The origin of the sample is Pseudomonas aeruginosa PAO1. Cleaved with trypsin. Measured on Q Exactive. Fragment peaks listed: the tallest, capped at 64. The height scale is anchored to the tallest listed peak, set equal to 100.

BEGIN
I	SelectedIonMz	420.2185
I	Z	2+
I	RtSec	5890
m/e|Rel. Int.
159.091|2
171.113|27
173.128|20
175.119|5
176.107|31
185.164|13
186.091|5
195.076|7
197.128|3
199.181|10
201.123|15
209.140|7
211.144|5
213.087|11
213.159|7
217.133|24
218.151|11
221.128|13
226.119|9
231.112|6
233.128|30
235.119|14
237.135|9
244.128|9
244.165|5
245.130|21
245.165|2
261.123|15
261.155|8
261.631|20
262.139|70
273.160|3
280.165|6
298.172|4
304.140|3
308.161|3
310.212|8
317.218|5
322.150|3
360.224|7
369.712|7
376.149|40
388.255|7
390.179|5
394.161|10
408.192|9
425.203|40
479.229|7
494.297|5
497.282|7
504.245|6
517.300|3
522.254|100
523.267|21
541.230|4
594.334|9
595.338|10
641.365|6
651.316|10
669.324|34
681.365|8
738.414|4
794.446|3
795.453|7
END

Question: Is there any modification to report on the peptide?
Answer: No modifications to list.

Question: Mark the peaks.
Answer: 262.139 = y2, 425.203 = y3, 522.254 = y4, 261.631 = y4²⁺, 669.324 = y5, 171.113 = b2, 244.128 = y2-H2O, 504.245 = y4-H2O, 651.316 = y5-H2O, 376.149 = int PYD, 408.192 = int FPY

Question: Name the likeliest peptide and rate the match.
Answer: GLFPYDK 0.95
Likely interfering peptide: FTVLISPHVNK [z=3] - 261.155 = y2, 360.224 = y3, 497.282 = y4, 594.334 = y5, 681.365 = y6, 794.446 = y7